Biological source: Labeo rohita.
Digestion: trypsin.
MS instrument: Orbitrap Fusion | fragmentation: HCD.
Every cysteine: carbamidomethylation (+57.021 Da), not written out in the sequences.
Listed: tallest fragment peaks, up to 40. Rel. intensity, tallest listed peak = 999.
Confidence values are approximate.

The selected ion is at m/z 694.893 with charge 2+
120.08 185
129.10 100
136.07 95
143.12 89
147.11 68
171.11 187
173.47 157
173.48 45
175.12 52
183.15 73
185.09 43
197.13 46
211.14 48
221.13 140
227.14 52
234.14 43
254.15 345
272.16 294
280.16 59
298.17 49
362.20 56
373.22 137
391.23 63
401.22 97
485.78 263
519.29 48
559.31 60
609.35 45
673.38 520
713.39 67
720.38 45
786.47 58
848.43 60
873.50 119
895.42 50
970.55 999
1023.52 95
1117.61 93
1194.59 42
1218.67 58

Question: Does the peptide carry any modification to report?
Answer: No modifications to list.

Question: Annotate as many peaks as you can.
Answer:
y1	147.11
y2	234.14
y3	362.20
y6	673.38
y7	786.47
y8	873.50
y9	970.55
y9 2+	485.78
y10	1117.61
y10 2+	559.31
y11	1218.67
b2	171.11
b3	272.16
y1-H2O	129.10
b3-H2O	254.15
b4-H2O	401.22
a2	143.12
LP-CO internal	183.15
PS internal	185.09
LP internal	211.14
PSL-H2O internal	280.16
PSL internal	298.17
PSLPTI internal	609.35
imm F	120.08

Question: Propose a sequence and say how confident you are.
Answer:
  VATFPSLPTIQSK, probability 0.99

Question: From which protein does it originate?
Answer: Collagen alpha-3(VI) chain-like protein (ROHU_018803, A0A498NB91), residues 3412 to 3424; the same sequence is also encoded elsewhere (other genes: 1).